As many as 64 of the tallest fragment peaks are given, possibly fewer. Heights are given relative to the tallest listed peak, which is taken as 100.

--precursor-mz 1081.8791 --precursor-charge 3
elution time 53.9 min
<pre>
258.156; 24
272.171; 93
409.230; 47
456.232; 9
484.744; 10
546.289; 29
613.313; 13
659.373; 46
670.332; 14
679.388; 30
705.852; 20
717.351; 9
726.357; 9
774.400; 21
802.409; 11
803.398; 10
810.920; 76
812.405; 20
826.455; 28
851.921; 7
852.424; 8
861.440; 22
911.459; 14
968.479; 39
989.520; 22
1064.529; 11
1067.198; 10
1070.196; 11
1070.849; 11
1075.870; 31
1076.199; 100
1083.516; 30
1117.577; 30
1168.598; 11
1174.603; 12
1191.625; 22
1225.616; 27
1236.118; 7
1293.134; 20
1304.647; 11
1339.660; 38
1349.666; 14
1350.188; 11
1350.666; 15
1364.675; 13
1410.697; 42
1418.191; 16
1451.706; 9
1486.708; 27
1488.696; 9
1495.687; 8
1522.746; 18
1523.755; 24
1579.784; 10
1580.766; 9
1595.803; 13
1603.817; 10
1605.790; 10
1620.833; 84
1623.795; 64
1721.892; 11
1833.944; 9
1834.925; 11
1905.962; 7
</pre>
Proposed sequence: RTPPAGVFYQGW[+3.9949]SATPIANGSLGHDIHHPR, probability 90%
Mods: oxidation to kynurenine on W12; Precursor mass error: +1.0 ppm; Explained intensity: 85%; Bond coverage: 21 of 29; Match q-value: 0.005; Stretches of unproven order: R1-T2, P3-V7, P16-I17, S21-L22, P29-R30
Assigned peaks:
mz,ion
1076.199,precursor-NH3 3+
272.171,y2
1620.833,y15
810.920,y15 2+
1623.795,b15
409.230,y3
659.373,y5
1410.697,y13
968.479,y8
1339.660,y12
1075.870,precursor-H2O 3+
1117.577,b10
679.388,b7
546.289,y4
826.455,b8
1225.616,y11
258.156,b2
1523.755,b14 isotope
989.520,b9
861.440,y16 2+
774.400,y6
812.405,b15 2+
1293.134,b25 2+
705.852,y13 2+
1522.746,b14
1418.191,b27 2+
911.459,y7
670.332,y12 2+
1349.666,b26 2+
613.313,y11 2+
1364.675,b12
1595.803,a15
1174.603,b11
1168.598,y10
1064.529,y9-NH3
802.409,y15-NH3 2+
1721.892,y16
484.744,y8 2+
803.398,b15-H2O 2+
1603.817,y15-NH3
1605.790,b15-H2O
456.232,y7 2+
726.357,b13 2+
717.351,b13-H2O 2+
1451.706,b13
852.424,b16-H2O 2+ isotope
851.921,b16-H2O 2+

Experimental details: Enzyme: trypsin. Instrument = Q Exactive HF-X; fragmentation = HCD.